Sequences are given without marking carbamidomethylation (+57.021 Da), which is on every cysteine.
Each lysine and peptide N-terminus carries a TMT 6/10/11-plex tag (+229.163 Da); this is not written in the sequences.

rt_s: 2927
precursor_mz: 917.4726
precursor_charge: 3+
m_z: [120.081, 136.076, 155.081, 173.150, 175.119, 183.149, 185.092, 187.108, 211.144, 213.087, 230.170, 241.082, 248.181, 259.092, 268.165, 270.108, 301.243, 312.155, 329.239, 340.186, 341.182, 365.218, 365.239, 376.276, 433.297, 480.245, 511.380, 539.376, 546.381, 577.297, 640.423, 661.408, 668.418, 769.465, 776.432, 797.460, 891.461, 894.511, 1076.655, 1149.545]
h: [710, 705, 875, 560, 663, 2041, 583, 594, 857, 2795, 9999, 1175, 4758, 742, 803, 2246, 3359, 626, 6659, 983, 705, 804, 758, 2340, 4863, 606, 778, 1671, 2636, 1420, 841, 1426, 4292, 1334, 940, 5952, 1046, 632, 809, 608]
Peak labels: 376.276 is y1+ +K | 433.297 is y2+ +G | 546.381 is y3+ +L | 661.408 is y4+ +D | 776.432 is y5+ +D | 891.461 is y6+ +D | 1149.545 is y8+ +EE | 329.239 is b1+ +V | 539.376 is b3+ +PL | 668.418 is b4+ +E | 797.460 is b5+ +E | 894.511 is b6+ +P | 301.243 is a1+ | 511.380 is a3+ | 640.423 is a4+ | 769.465 is a5+ | 155.081 is int(GP) | 183.149 is int(PL-CO) | 185.092 is int(PD-CO) | 211.144 is int(PL) | 213.087 is int(PD) | 241.082 is int(EE-H2O) | 259.092 is int(EE) | 268.165 is int(PLG) | 270.108 is int(GPD) | 312.155 is int(PDV) | 340.186 is int(PLE) | 365.218 is int(PPLG) | 480.245 is int(PLGPD) | 577.297 is int(PPLGPD) | 230.170 is intact tag
Best candidate: VPLEEPPLGPDVEEEDDDLGK (99%)
Modified residues: only the fixed ones
Elemental formula: C115[13C]8H194N24[15N]2O44
Calculated monoisotopic mass: 2749.3951 Da
Explained intensity: 87%
Bond coverage: 12 of 20
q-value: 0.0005
Protein: Anion exchange protein 3 (Slc4a3, P23348)
Species: Rattus norvegicus
Order not fixed by the main ion series: P2-L3, P7-E13

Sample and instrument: Species: Rattus norvegicus. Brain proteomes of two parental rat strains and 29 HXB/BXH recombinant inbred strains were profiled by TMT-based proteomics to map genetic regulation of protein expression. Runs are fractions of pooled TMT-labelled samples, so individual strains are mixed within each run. Experimental condition: material: whole brain. Digestion: trypsin. How were the spectra acquired? On Orbitrap Fusion, using HCD.